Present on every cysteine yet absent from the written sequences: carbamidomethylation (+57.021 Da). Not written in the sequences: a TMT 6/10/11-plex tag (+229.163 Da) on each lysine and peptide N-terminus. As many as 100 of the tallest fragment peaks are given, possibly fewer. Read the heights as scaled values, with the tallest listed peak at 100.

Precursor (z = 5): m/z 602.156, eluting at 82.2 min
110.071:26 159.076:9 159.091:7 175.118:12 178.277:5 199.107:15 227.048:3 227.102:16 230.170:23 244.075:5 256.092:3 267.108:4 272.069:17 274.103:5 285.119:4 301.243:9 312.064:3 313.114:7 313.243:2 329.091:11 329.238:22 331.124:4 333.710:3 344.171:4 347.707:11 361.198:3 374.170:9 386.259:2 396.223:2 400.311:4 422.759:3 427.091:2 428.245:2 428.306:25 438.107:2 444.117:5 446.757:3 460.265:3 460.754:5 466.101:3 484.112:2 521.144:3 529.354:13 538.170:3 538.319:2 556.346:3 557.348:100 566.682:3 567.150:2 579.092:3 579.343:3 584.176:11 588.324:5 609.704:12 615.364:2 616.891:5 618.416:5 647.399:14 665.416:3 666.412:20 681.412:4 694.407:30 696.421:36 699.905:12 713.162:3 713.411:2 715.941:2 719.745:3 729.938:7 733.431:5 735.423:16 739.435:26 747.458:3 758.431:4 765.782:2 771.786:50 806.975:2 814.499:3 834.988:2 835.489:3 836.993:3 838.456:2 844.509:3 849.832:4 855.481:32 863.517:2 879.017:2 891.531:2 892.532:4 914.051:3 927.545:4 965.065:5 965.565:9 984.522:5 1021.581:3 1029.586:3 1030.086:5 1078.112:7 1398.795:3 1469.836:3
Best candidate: VVEHPEFLKAGKEPGLQVWR (confidence 0.99)
Modifications: only the fixed ones | Monoisotopic mass: 3005.7423 Da
Marked peaks: imm H (110.071), imm W (159.091), y_1 (175.118), int(PE-CO) (199.107), int(PE) (227.102), whole tag (230.170), int(EH) (267.108), a_1 (301.243), b_1 (329.238), y_2-NH3 (344.171), b_4²⁺ (347.707), y_2 (361.198), int(PEF) (374.170), int(PGLQ) (396.223), a_2 (400.311), y_7²⁺ (428.245), b_2 (428.306), y_3 (460.265), b_6²⁺ (460.754), a_3 (529.354), b_3 (557.348), y_4 (588.324), y_12³⁺ (609.704), int(AGKE) (615.364), int(FLK) (618.416), y_13³⁺ (647.399), a_4 (666.412), b_4 (694.407), y_14³⁺ (696.421), y_10²⁺ (699.905), y_11²⁺ (735.423), y_15³⁺ (739.435), int(EFLK) (747.458), y_6 (758.431), y_16³⁺ (771.786), y_7-NH3 (838.456), int(PEFLK) (844.509), b_17³⁺ (849.832), y_7 (855.481), y_12²⁺ (914.051), y_8 (984.522), y_10 (1398.795), y_11 (1469.836)

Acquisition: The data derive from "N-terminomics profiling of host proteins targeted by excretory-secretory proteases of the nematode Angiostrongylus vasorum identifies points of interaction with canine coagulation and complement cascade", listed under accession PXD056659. The study covers Canis lupus familiaris and Angiostrongylus vasorum. Sample conditions: material: serum; health: healthy; tmt channels: Angiostrongylus vasorum ESP-treated and PBS control, 5 dogs each; extract: post-polymer N-terminal peptides (TAILS). Digestion protease: trypsin. Note that the data were acquired on Orbitrap Fusion Lumos with HCD fragmentation.